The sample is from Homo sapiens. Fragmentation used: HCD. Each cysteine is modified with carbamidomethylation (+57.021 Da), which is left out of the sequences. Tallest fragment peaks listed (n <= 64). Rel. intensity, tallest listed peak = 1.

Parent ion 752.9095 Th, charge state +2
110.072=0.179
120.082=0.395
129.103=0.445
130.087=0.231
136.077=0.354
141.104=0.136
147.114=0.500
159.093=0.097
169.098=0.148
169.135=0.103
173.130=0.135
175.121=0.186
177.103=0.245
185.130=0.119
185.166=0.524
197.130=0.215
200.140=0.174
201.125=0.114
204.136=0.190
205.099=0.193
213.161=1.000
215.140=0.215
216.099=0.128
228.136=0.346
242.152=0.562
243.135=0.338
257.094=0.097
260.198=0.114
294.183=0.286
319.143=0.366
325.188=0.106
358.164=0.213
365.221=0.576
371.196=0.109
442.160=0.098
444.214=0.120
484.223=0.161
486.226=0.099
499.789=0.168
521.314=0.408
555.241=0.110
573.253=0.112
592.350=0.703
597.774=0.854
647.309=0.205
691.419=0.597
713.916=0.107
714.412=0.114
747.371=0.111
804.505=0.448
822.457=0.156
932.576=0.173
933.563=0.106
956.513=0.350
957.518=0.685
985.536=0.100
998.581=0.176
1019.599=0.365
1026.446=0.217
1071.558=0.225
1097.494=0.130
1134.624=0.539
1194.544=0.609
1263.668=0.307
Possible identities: {"GALEDSQLVAGVAFK": 0.99}
Modified residues: none
Elemental formula: C67H109N17O22
Calculated mass: 1503.7933 Da
Precursor error: +7.4 ppm
Matched intensity: 42%
Bond coverage: 11 of 14
Neutral mass: 1503.804 Da
Annotation:
  120.08 imm. F
  129.10 y1-H2O
  130.09 y1-NH3
  147.11 y1
  228.14 internal VAG
  242.15 b3
  294.18 y2
  358.16 internal LED
  365.22 y3
  371.20 b4
  444.21 internal DSQL
  486.23 b5
  521.31 y5
  555.24 b6-H2O
  573.25 b6
  592.35 y6
  691.42 y7
  804.51 y8
  1019.60 y10
  1134.62 y11
  1263.67 y12